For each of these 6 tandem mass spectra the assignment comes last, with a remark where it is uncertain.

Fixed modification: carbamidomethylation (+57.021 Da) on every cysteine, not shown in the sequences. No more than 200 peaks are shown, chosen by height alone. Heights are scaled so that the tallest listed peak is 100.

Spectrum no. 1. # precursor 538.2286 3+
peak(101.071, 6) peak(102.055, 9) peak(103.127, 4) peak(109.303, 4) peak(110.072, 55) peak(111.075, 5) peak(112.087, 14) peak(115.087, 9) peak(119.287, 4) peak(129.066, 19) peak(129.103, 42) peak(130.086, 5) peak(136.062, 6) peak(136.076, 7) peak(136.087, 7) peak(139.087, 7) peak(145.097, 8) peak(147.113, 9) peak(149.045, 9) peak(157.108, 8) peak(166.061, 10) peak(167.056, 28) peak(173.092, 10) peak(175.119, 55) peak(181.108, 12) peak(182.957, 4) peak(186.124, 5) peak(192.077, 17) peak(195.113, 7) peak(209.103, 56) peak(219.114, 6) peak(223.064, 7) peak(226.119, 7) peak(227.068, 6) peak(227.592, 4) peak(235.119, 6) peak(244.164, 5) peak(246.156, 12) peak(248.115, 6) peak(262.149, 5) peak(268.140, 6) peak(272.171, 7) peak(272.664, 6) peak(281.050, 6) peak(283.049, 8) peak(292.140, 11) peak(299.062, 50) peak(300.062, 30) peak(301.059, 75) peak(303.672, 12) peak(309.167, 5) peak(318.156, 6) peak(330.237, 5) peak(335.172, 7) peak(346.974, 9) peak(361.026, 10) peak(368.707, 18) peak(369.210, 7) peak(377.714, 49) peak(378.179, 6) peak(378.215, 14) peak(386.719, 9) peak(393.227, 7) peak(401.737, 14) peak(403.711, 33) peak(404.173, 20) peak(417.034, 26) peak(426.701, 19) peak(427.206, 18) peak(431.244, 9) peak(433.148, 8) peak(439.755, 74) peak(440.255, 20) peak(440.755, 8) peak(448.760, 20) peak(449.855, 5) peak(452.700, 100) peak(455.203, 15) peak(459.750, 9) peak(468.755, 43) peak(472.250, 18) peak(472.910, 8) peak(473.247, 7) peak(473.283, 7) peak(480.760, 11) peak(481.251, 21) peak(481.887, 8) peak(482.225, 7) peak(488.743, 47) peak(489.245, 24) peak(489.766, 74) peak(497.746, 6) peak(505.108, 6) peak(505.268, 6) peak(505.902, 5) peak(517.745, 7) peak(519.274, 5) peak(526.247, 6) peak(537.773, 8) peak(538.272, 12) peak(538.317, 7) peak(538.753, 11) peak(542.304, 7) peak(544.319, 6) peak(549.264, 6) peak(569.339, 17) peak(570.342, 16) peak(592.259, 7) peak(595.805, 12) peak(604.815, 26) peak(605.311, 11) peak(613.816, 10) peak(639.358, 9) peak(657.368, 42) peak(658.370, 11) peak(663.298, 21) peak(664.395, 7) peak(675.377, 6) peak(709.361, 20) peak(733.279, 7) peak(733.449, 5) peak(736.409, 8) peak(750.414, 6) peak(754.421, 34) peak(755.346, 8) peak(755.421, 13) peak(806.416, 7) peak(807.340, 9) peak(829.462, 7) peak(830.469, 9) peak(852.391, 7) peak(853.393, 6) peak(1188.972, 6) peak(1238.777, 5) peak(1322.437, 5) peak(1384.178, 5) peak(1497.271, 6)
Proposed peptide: AHT(+79.97)FSHPPSS(+79.97)TKR, tentative, 55%; alternatively AHT(+79.97)FSHPPS(+79.97)STKR, doubtful, 20%; alternatively AHT(+79.97)FSHPPSST(+79.97)KR, doubtful, 15%
Localization is not certain.
Fragment annotation under the best match: imm. H 110.072 | imm. H iso1 111.075 | imm. R-NH3 112.087 | y(1)-H2O 157.108 | y(1) 175.119 | a(2) 181.108 | b(2) 209.103 | b(3)-H3PO4 292.140 | y(7)-H3PO4 2+ 377.714 | y(6) 2+ 378.179 | y(7)-H3PO4 2+ iso1 378.215 | y(7) 2+ 426.701 | y(7) 2+ iso1 427.206 | y(4)-H3PO4 473.283 | y(9)-H3PO4 2+ 489.766 | b(5)-H3PO4 526.247 | y(6)-H3PO4 657.368 | y(6)-H3PO4 iso1 658.370 | b(6)-H3PO4 663.298 | y(7)-H3PO4 754.421 | y(6) 755.346 | y(7)-H3PO4 iso1 755.421 | y(7) 852.391 | y(7) iso1 853.393

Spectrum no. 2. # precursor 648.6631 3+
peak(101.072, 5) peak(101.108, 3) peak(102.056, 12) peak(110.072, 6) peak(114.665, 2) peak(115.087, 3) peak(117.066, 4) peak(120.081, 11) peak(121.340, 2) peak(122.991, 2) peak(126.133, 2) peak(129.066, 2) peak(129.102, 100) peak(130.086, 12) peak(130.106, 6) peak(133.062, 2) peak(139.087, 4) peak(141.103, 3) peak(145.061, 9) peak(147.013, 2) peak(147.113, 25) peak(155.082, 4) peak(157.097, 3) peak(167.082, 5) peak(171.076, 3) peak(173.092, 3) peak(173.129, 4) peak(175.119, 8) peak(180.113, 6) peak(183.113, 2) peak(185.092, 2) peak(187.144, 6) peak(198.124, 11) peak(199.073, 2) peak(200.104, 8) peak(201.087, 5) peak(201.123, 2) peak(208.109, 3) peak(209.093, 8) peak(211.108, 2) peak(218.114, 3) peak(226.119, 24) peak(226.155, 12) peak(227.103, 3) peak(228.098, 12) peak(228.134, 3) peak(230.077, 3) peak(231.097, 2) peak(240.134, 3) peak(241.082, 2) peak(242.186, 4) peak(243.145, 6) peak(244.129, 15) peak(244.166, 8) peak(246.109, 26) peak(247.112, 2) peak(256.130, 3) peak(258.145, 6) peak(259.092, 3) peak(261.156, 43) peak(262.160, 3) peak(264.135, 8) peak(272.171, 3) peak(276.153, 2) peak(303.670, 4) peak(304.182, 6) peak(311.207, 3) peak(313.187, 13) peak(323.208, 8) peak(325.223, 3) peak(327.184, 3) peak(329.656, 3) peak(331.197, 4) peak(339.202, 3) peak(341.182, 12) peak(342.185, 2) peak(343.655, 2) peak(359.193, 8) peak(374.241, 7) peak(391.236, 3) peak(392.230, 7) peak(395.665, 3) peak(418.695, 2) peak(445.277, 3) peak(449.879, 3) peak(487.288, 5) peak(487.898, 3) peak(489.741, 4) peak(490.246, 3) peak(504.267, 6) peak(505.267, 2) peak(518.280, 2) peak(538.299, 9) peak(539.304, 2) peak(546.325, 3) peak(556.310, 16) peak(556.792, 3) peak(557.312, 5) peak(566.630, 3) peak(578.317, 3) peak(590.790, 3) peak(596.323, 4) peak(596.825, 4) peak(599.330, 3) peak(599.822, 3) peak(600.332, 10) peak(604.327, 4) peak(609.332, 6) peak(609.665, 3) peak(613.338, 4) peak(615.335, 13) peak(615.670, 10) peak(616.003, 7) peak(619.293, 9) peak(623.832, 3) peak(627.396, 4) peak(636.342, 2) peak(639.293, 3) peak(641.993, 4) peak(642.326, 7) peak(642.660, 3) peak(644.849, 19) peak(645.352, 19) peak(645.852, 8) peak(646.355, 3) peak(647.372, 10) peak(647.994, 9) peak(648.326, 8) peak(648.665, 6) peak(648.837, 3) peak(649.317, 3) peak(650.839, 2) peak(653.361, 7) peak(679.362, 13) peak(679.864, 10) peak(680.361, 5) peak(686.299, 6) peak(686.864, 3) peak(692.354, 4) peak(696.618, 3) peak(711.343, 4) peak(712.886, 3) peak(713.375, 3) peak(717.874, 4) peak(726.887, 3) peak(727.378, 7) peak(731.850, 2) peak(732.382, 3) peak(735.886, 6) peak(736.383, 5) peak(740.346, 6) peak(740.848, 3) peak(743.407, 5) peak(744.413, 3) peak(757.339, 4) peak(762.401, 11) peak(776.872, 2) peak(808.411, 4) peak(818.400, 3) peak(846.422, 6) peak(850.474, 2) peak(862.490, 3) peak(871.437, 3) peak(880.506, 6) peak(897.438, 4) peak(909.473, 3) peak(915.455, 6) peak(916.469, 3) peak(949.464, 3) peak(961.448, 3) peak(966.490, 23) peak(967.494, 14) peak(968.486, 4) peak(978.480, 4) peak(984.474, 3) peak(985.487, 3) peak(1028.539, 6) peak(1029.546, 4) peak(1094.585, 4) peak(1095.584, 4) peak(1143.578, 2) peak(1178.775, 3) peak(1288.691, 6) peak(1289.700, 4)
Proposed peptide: no confident match

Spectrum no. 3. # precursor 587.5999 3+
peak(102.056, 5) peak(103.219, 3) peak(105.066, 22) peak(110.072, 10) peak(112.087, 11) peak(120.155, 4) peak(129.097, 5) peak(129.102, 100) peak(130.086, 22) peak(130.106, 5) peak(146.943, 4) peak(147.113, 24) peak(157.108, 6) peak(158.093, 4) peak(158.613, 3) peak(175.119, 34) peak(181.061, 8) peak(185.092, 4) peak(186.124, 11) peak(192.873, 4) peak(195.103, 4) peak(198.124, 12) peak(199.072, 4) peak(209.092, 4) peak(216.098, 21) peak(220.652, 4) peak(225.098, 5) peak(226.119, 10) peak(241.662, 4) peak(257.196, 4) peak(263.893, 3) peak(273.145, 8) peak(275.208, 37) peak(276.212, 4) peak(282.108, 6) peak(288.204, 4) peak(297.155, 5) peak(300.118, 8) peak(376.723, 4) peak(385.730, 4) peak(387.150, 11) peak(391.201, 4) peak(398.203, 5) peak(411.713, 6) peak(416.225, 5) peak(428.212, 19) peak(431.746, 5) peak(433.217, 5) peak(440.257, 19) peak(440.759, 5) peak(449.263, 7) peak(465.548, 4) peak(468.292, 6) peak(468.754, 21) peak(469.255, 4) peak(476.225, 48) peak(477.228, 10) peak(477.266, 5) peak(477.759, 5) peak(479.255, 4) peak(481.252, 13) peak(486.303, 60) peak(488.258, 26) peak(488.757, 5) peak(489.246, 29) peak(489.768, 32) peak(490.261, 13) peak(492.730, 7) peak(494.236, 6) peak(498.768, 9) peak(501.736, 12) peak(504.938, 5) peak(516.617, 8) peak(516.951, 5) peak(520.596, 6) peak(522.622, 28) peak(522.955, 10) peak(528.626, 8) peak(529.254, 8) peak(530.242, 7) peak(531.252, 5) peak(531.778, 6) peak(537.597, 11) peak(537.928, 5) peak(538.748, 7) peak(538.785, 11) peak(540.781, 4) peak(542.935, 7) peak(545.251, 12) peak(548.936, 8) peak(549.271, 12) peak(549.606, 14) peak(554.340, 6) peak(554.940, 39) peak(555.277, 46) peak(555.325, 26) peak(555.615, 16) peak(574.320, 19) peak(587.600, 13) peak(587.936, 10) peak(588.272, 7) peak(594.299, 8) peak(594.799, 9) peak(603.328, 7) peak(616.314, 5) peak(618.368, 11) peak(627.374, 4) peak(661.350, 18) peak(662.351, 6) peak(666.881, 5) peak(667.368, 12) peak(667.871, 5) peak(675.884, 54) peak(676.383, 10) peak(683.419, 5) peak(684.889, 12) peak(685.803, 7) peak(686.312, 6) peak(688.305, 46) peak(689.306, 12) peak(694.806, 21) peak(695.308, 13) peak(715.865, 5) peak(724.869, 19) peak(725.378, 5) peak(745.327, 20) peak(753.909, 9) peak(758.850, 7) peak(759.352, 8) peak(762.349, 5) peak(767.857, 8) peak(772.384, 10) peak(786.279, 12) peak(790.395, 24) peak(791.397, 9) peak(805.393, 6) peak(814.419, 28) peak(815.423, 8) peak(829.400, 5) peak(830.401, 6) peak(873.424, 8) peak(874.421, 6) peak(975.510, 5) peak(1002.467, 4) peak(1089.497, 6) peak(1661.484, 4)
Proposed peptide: RSYS(+79.97)PDGKESPSDKK, fairly confident, 90%; alternatively RS(+79.97)YSPDGKESPSDKK, doubtful, 10%
Localization is not certain.
Bond coverage: 8 of 14
Fragment annotation under the best match: imm. E 102.056 | imm. R-NH3 112.087 | y(1)-H2O 129.102 | y(1)-NH3 130.086 | y(1)-H2O iso1 130.106 | y(1) 147.113 | b(3)-H2O 2+ 195.103 | y(2)-H2O 257.196 | y(2) 275.208 | y(2) iso1 276.212 | PSD-H2O internal 282.108 | PSD internal 300.118 | SPSD internal 387.150 | PDGK internal 398.203 | PSDK internal 428.212 | b(4)-H3PO4 476.225 | b(4)-H3PO4 iso1 477.228 | y(4) 477.266 | y(9)-H2O 2+ 479.255 | y(9) 2+ 488.258 | y(9) 2+ iso1 488.757 | b(9)-H3PO4 2+ 501.736 | b(10)-H3PO4 2+ 545.251 | parent-H3PO4 3+ 554.940 | parent-H3PO4 3+ iso1 555.277 | parent-H3PO4 3+ iso2 555.615 | y(5) 574.320 | parent 3+ 587.600 | parent 3+ iso1 587.936 | parent 3+ iso2 588.272 | y(11) 2+ 594.299 | y(11) 2+ iso1 594.799 | y(6) 661.350 | y(6) iso1 662.351 | b(6)-H3PO4 688.305 | b(6)-H3PO4 iso1 689.306 | b(13)-H3PO4 2+ 694.806 | b(13)-H3PO4 2+ iso1 695.308 | b(7)-H3PO4 745.327 | b(14)-H3PO4 2+ 758.850 | b(14)-H3PO4 2+ iso1 759.352 | y(7)-H2O 772.384 | b(6) 786.279 | y(7) 790.395 | y(7) iso1 791.397 | b(8)-H3PO4 873.424 | b(8)-H3PO4 iso1 874.421 | y(9) 975.510 | b(9)-H3PO4 1002.467 | b(10)-H3PO4 1089.497

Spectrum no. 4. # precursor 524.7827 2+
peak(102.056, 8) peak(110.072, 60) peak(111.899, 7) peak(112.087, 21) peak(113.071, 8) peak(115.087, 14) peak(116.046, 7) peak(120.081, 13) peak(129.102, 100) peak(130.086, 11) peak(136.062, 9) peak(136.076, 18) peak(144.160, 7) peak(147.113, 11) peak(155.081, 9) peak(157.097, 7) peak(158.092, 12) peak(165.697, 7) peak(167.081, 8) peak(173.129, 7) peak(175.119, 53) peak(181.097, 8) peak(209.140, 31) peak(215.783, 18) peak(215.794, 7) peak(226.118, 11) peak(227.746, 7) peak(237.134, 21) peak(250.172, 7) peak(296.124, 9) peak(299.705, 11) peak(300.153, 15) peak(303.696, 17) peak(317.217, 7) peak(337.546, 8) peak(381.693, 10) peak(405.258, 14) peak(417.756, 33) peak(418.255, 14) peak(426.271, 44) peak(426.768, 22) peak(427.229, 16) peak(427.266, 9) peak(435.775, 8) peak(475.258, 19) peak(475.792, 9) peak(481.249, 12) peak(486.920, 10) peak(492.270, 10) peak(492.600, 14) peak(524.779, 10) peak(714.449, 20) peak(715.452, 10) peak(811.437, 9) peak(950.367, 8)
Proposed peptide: not identified

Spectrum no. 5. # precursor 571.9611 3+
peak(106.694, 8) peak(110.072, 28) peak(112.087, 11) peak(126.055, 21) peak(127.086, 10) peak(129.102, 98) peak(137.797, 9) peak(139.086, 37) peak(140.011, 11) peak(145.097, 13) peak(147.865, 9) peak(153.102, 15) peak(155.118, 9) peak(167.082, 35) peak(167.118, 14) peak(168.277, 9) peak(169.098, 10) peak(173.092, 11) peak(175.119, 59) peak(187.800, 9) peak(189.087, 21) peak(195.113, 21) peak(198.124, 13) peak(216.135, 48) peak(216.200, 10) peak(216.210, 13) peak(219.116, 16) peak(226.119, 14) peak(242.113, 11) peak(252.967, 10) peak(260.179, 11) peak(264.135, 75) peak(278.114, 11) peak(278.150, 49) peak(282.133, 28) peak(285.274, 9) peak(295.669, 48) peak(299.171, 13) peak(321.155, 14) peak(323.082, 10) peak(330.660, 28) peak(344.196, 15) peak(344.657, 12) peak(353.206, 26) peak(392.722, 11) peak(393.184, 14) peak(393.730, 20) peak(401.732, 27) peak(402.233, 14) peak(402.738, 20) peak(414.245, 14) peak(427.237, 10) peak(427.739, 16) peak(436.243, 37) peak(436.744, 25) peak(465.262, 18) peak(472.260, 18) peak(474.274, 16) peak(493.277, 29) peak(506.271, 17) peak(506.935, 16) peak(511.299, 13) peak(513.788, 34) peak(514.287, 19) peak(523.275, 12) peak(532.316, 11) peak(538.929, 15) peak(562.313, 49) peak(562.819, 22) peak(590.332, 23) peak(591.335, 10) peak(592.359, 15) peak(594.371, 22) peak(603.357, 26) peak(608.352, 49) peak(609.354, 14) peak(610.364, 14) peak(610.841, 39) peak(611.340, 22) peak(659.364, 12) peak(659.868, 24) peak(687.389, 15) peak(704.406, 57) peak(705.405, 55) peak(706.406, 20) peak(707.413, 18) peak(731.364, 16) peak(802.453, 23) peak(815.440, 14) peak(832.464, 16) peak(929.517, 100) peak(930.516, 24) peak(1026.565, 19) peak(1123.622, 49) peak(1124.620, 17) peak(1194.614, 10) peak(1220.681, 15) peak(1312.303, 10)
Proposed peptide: SKT(+79.97)PPPPPQTAQTKR, leaning, 65%; alternatively S(+79.97)KTPPPPPQTAQTKR, doubtful, 35%
Localization is not certain.
Fragment annotation under the best match: imm. R-NH3 112.087 | y(1) 175.119 | b(2)-H2O 198.124 | b(2) 216.135 | b(6)-H3PO4 2+ 295.669 | b(3)-H3PO4 299.171 | b(7)-H3PO4 2+ 344.196 | b(6) 2+ 344.657 | b(8)-H3PO4 2+ 392.722 | b(7) 2+ 393.184 | y(8) 2+ 465.262 | b(5)-H3PO4 493.277 | y(9) 2+ 513.788 | y(9) 2+ iso1 514.287 | y(4) 532.316 | y(10) 2+ 562.313 | y(10) 2+ iso1 562.819 | b(6)-H3PO4 590.332 | b(6)-H3PO4 iso1 591.335 | y(5) 603.357 | y(11) 2+ 610.841 | y(11) 2+ iso1 611.340 | y(12) 2+ 659.364 | b(7)-H3PO4 687.389 | y(6) 704.406 | y(7)-NH3 815.440 | y(7) 832.464 | y(8) 929.517 | y(8) iso1 930.516 | y(9) 1026.565 | y(10) 1123.622 | y(10) iso1 1124.620 | y(11) 1220.681

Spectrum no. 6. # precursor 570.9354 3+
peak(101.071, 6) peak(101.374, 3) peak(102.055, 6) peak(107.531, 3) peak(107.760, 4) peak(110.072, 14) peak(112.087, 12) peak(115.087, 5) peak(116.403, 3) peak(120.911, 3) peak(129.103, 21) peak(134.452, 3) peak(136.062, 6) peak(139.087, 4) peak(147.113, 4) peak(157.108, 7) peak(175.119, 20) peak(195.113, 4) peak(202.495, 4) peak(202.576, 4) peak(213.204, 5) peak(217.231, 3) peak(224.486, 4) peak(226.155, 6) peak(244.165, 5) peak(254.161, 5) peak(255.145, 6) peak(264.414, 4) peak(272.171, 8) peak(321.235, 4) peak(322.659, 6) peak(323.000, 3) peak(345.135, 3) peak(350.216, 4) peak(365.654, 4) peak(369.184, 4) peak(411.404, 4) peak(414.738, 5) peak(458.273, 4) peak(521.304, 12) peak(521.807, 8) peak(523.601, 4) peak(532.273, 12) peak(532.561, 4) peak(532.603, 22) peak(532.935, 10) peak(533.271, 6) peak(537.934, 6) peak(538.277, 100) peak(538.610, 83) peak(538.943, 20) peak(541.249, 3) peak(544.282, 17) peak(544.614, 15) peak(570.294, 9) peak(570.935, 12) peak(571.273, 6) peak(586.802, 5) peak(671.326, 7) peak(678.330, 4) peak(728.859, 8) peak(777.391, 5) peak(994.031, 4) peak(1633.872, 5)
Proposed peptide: RTNS(+79.97)SEQERTGLPR, leaning, 70%; alternatively RT(+79.97)NSSEQERTGLPR, doubtful, 25%; alternatively RTNSS(+79.97)EQERTGLPR, doubtful, 5%
Localization is not certain.
Fragment annotation under the best match: imm. Q 101.071 | imm. E 102.055 | imm. R-NH3 112.087 | y(1)-H2O 157.108 | y(1) 175.119 | y(2)-H2O 254.161 | y(2)-NH3 255.145 | y(2) 272.171 | SEQ internal 345.135 | y(6) 2+ 350.216 | y(7) 2+ 414.738 | parent-H3PO4 3+ 538.277 | parent-H3PO4 3+ iso1 538.610 | parent-H3PO4 3+ iso2 538.943 | parent 3+ 570.935 | parent 3+ iso1 571.273 | y(10) 2+ 586.802 | b(12)-H3PO4 2+ 671.326 | y(12)-H3PO4 2+ 678.330 | y(13)-H3PO4 2+ 728.859

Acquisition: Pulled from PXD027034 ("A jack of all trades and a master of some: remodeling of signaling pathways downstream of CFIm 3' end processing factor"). Sample origin: Homo sapiens. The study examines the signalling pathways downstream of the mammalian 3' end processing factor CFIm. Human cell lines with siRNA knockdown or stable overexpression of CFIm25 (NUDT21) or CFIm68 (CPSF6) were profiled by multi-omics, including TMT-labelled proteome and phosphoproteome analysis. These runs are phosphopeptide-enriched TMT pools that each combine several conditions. What were the spectra measured on? Q Exactive HF.